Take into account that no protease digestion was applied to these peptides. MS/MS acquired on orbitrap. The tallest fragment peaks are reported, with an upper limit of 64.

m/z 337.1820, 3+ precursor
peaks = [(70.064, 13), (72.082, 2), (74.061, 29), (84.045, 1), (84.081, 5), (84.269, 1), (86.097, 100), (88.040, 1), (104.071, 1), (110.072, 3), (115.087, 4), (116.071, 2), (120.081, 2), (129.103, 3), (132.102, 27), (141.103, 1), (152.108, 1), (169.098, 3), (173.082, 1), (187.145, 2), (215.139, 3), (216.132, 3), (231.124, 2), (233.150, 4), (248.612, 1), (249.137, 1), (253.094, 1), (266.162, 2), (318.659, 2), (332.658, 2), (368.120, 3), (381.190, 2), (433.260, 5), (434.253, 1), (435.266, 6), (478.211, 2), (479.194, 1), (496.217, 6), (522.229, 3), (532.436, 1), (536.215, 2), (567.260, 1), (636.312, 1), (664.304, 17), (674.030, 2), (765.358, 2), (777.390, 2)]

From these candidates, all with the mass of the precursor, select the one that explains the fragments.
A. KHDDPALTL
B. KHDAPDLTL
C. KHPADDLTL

A, namely KHDDPALTL.

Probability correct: 0.99
Marked peaks: Imm-P 70.06; Imm-T 74.06; Imm-K-NH3 84.08; Imm-L/I 86.10; Imm-D 88.04; Imm-H 110.07; y1 132.10; internal-PA-CO 141.10; internal-PA 169.10; y2-H2O 215.14; y2 233.15; b4(2+) 248.61; b2-NH3 249.14; internal-HD 253.09; b2 266.16; b6(2+) 332.66; internal-HDD 368.12; b3 381.19; b4-H2O 478.21; b4-NH3 479.19; b4 496.22; a6 636.31; b6 664.30; b7 777.39